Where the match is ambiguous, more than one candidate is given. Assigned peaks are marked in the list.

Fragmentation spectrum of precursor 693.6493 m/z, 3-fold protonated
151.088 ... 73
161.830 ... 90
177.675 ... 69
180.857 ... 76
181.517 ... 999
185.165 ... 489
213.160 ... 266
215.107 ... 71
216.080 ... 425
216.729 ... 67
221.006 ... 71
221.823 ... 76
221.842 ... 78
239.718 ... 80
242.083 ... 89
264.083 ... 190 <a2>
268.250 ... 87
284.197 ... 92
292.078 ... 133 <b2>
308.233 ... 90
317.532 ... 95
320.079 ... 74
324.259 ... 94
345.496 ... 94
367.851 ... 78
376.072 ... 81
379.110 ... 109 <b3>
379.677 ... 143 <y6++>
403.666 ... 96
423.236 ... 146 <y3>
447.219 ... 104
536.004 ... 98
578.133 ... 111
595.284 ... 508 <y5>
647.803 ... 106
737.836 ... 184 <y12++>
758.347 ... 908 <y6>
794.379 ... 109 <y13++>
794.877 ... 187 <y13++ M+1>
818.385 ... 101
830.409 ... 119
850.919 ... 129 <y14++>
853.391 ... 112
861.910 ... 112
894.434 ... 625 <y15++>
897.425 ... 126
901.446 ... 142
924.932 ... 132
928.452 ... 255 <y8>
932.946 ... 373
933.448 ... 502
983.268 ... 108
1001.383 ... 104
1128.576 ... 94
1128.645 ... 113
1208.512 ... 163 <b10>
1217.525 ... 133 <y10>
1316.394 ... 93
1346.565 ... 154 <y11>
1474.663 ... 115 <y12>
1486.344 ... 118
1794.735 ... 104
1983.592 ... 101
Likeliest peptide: C[Carbamidomethyl]MSLIKEC[Carbamidomethyl]EGIYGDFTR
Estimated confidence: almost certain
Runners-up: none
Chemical formula: C88H139N23O29S3
Error: -0.5 ppm
Share of listed intensity explained: 38%
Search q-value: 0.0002
Protein match: Glucose-6-phosphate isomerase (CHLRE_03g175400v5, A8IE23)
Measured neutral mass: 2077.926 Da
Order not shown by the fragments: C1-M2, C8-E9, G13-D14, F15-R17

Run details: The sample is from Chlamydomonas reinhardtii. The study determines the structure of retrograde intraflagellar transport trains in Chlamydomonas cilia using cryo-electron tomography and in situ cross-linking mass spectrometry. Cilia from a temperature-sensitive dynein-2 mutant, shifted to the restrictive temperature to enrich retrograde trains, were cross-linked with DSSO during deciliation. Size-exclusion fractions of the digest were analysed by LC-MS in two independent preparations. Recorded for this sample: strain: CC-4422 (dhc1b-3, mt+); genotype: dhc1b-3 temperature-sensitive dynein-2 heavy chain mutant; material: cilia; treatment: 34 °C for 10 hours, in situ DSSO cross-linking; medium: Tris-acetate-phosphate (TAP); extract: DSSO cross-linked peptides, size exclusion chromatography fraction; fraction: SEC C4. enzyme=trypsin. What were the spectra measured on? Orbitrap Eclipse.